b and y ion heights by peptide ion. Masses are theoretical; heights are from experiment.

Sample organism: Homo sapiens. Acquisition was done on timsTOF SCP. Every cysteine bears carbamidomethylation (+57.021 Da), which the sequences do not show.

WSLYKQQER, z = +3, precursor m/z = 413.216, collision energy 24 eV
274.119 265 b2
304.162 259 y2
344.690 705 y5++
426.222 657 y6++
432.220 964 y3
526.280 580 y8++
560.279 999 y4
688.374 405 y5
806.420 182 b6
851.437 238 y6

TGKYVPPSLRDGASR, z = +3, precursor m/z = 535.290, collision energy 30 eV
262.151 310 y2
287.171 380 b3
450.235 583 b4
479.757 999 y9++
528.283 866 y10++
549.303 460 b5
577.817 955 y11++
659.349 442 y12++

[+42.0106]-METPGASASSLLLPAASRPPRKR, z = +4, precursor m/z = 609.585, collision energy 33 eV
303.101 950 b2
303.214 860 y2
404.149 643 b3
568.344 969 y10++
624.886 999 y11++
653.421 366 y5
681.428 366 y12++
737.970 939 y13++
781.486 712 y14++
825.002 682 y15++
904.037 564 y17++
968.066 583 y19++

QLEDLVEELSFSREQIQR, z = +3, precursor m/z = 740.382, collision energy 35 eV
371.193 258 b3
415.236 419 y6++
486.219 293 b4
532.286 373 y8++
544.320 494 y4
575.802 655 y9++
599.304 310 b5
632.344 999 y10++
673.363 184 y5
696.865 580 y11++
698.372 327 b6
761.386 879 y12++
810.921 166 y13++
829.464 413 y6
867.463 482 y14++
902.442 408 b15++
916.496 115 y7
924.976 528 y15++
989.497 103 y16++

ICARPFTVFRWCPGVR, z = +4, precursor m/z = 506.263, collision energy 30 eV
274.187 264 y2
331.209 513 y3
428.262 999 y4
465.740 465 y7++
473.252 229 b8++
539.274 333 y8++
546.787 555 b9++
588.292 867 y5
588.808 819 y9++
598.313 694 b5
624.837 520 b10++
639.332 909 y10++
712.866 569 y11++
761.393 590 y12++
774.372 638 y6
846.419 243 b13++
1092.566 132 b9

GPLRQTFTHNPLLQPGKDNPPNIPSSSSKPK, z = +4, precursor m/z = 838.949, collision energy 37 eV
244.166 889 y2
372.261 513 y3
409.224 760 y8++
424.267 431 b4
451.248 321 b8++
519.778 880 b9++
576.799 999 b10++
619.841 852 y12++
625.325 339 b11++
633.357 211 y6
681.867 467 b12++
720.389 165 y7
738.410 733 b13++
817.441 266 y8
901.489 330 b8
1058.058 568 b19++
1141.621 367 y11

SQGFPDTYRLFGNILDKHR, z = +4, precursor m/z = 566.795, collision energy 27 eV
273.119 619 b3
312.178 440 y2
440.273 380 y3
550.304 738 y9++
555.300 333 y4
668.384 999 y5
816.952 820 y13++
874.466 880 y14++
922.992 535 y15++